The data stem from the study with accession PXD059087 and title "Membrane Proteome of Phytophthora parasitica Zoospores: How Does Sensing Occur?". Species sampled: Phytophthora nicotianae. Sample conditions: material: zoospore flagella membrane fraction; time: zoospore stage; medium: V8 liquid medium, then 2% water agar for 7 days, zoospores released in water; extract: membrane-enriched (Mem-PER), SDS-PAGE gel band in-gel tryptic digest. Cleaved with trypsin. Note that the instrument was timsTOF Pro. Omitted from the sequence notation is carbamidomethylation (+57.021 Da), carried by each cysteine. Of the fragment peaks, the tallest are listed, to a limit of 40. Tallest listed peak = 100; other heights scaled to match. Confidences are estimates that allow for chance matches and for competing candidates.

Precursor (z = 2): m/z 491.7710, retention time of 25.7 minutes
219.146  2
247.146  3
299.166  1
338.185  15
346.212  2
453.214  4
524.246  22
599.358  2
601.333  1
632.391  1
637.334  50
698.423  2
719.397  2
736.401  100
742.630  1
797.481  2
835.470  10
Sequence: FVVIADYR - secure, 99%
Mods: none; Molecular formula: C47H71N11O12; Calculated monoisotopic mass: 981.5284 Da; Cleavages seen: 6 of 7; Neutral mass: 981.527 Da; Stretches of unproven order: Y7-R8
Matched peaks:
219.146  2 <a2>
247.146  3 <b2>
299.166  1 <?>
338.185  15 <y2>
346.212  2 <b3>
453.214  4 <y3>
524.246  22 <y4>
599.358  2 <?>
601.333  1 <?>
632.391  1 <?>
637.334  50 <y5>
698.423  2 <?>
719.397  2 <?>
736.401  100 <y6>
742.630  1 <?>
797.481  2 <?>
835.470  10 <y7>